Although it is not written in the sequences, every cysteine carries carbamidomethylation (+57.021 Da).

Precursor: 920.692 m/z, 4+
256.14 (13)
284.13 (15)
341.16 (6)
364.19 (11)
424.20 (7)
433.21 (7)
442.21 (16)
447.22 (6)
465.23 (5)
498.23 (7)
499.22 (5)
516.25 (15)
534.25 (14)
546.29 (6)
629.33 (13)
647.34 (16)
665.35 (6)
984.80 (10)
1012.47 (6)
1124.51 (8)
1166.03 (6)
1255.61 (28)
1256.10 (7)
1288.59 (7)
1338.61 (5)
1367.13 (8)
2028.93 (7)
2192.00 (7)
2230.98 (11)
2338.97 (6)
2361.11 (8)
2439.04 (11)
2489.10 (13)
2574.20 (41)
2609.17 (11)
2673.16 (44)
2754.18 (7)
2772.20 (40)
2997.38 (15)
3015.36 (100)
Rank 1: SYLTSLPWGTPDAVYHGPTSFM(+15.99)PHTEDVYAVPK
Posterior probability: 60%
Lower-ranked matches: anything else [40%]
Observed mass: 3678.739 Da
Peak annotations:
256.14 (13) <unassigned>
284.13 (15) <unassigned>
341.16 (6) <int PWG>
364.19 (11) <b3>
424.20 (7) <unassigned>
433.21 (7) <int PTSF>
442.21 (16) <int PWGT>
447.22 (6) <b4-H2O>
465.23 (5) <b4>
498.23 (7) <unassigned>
499.22 (5) <unassigned>
516.25 (15) <unassigned>
534.25 (14) <b5-H2O>
546.29 (6) <unassigned>
629.33 (13) <unassigned>
647.34 (16) <b6-H2O>
665.35 (6) <b6>
984.80 (10) <unassigned>
1012.47 (6) <unassigned>
1124.51 (8) <unassigned>
1166.03 (6) <unassigned>
1255.61 (28) <y11>
1256.10 (7) <unassigned>
1288.59 (7) <unassigned>
1338.61 (5) <unassigned>
1367.13 (8) <unassigned>
2028.93 (7) <y18>
2192.00 (7) <y19>
2230.98 (11) <unassigned>
2338.97 (6) <unassigned>
2361.11 (8) <b22-CH4SO>
2439.04 (11) <unassigned>
2489.10 (13) <unassigned>
2574.20 (41) <y23>
2609.17 (11) <unassigned>
2673.16 (44) <unassigned>
2754.18 (7) <unassigned>
2772.20 (40) <unassigned>
2997.38 (15) <y27-H2O>
3015.36 (100) <y27>

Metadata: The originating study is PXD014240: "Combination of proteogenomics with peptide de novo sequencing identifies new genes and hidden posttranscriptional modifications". Sampled organism(s): Sordaria macrospora. Conditions of this sample: strain: R19027 (wild type); genotype: wild type; genome: PRJNA391581; material: mycelium; time: 7 days; medium: BMM liquid medium; method: trypsin digestion, pH 8. The proteins were cleaved with trypsin.